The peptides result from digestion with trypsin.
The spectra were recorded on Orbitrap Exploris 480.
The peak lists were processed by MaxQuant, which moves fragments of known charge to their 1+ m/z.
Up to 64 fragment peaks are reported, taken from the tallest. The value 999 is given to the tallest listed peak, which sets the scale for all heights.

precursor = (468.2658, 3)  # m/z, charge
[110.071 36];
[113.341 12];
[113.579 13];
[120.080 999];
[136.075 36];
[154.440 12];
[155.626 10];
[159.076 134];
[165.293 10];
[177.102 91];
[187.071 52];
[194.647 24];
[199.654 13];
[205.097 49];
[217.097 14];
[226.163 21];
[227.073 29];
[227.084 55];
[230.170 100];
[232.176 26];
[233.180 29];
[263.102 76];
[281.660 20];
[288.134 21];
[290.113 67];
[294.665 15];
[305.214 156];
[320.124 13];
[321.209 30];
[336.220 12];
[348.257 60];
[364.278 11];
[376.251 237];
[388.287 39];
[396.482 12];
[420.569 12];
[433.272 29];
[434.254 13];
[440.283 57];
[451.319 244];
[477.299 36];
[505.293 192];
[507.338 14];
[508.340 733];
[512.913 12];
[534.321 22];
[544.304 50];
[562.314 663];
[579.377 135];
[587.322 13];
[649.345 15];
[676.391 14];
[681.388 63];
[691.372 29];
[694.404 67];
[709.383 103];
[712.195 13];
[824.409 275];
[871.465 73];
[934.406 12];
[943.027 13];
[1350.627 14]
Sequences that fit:
- [+304.2071]-AEGFDAGK[+304.2071] [0.99]
Modified residues: a TMTpro tag on the N-terminus and a TMTpro tag on K8
Error: +0.5 ppm
Intensity explained: 83%
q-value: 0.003
Observed mass: 1401.776 Da
Order not fixed by the main ion series: none
Labelled peaks: immonium F = 120.080; internal-EG-CO = 159.076; internal-GF-CO = 177.102; internal-EG = 187.071; internal-GF = 205.097; y1++ = 226.163; internal-FD = 263.102; tag ion = 305.214; internal-GFD = 320.124; a1 = 348.257; b1 = 376.251; y1 = 451.319; a2 = 477.299; b2 = 505.293; y2 = 508.340; a3 = 534.321; b3-H2O = 544.304; b3 = 562.314; y3 = 579.377; y4-H2O = 676.391; a4 = 681.388; b4-H2O = 691.372; y4 = 694.404; b4 = 709.383; b5 = 824.409